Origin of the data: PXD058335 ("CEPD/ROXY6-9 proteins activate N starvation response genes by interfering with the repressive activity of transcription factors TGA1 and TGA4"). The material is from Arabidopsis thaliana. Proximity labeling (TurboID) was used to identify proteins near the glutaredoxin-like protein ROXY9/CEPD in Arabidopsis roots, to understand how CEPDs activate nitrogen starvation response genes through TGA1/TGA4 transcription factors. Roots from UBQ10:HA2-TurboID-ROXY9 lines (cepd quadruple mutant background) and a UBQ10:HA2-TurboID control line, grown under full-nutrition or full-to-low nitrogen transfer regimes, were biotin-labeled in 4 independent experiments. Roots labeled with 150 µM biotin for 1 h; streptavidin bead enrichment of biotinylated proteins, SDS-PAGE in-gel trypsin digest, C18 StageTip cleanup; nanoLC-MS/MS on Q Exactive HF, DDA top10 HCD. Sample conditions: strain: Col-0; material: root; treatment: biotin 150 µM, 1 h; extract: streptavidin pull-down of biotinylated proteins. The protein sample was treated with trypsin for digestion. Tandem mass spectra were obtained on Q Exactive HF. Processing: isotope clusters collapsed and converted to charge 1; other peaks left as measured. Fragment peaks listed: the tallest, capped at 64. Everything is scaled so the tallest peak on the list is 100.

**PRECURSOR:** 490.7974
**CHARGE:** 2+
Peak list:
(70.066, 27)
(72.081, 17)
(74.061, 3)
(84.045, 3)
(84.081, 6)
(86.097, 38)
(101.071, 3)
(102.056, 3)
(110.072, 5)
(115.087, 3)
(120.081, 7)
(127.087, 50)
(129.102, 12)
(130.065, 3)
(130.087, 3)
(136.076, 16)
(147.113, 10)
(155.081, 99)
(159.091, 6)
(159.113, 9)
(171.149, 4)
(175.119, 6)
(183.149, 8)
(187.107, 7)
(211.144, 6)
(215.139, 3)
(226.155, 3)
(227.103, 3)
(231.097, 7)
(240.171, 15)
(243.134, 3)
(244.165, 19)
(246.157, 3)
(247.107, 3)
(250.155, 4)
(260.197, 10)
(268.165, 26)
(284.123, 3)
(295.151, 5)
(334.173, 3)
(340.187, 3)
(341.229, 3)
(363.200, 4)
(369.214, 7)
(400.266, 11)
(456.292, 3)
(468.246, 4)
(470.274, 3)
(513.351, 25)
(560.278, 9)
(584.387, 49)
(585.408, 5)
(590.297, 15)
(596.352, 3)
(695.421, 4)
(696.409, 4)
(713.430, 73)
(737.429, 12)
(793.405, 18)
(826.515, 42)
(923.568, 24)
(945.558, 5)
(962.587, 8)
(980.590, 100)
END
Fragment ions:
147.113  y1
244.165  y2
400.266  y3
513.351  y4
584.387  y5
713.430  y6
826.515  y7
923.568  y8
155.081  b2
268.165  b3
468.246  b5
737.429  b7
369.214  b7++
129.102  y1-H2O
130.087  y1-NH3
226.155  y2-H2O
695.421  y6-H2O
696.409  y6-NH3
250.155  b3-H2O
127.087  a2
240.171  a3
980.590  precursor
183.149  int(PL-CO)
211.144  int(PL)
215.139  int(LE-CO)
243.134  int(LE)
340.187  int(PLE)
341.229  int(ALR)
470.274  int(EALR)
70.066  imm P
84.045  imm E-H2O
84.081  imm K-NH3
86.097  imm L/I
102.056  imm E
Possible peptides:
1. GPLEALRPK	secure
Mods: none; Molecular formula: C44H77N13O12; Calculated monoisotopic mass: 979.5815 Da; Bonds covered: 8 of 8; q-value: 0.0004; Order taken from the database: none